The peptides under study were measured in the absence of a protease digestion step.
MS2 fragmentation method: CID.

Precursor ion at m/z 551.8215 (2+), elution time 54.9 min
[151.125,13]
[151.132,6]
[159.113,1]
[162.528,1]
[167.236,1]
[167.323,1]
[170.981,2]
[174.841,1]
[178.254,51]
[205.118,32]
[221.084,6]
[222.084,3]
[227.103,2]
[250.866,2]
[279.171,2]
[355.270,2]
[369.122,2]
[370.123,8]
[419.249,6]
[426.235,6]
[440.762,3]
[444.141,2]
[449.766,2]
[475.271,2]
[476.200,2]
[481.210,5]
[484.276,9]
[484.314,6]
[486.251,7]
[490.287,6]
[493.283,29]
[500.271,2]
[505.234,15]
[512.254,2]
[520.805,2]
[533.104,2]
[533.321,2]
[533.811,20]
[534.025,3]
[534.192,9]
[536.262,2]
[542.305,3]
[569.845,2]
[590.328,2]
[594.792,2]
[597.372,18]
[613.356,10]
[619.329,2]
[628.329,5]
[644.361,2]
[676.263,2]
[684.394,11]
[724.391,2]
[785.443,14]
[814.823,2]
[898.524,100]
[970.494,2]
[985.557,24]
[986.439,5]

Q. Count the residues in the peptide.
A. 10 residues long.

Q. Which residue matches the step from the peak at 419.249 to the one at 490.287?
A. The gap is 71.038, which matches alanine (A), residue mass 71.037.

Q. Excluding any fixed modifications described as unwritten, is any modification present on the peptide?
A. No modifications to list.

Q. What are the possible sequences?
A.
* KLLEEATISV (0.99)

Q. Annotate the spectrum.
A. 205.118 is y2 | 355.270 is b3 | 419.249 is y4 | 440.762 is b8-H2O 2+ | 449.766 is b8 2+ | 484.276 is b9-H2O 2+ | 484.314 is b4 | 490.287 is y5 | 493.283 is b9 2+ | 613.356 is b5 | 619.329 is y6 | 684.394 is b6 | 785.443 is b7 | 898.524 is b8 | 985.557 is b9

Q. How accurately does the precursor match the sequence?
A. Calculation gives m/z 551.8213, hence an error of +0.3 ppm.

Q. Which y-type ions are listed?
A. y2, y4, y5 and y6.

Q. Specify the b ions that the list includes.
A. b3, b4, b5, b6, b7, b8 and b9.

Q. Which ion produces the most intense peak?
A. For m/z 898.524, the assignment is b8: the first 8 residues (KLLEEATI), charge 1+.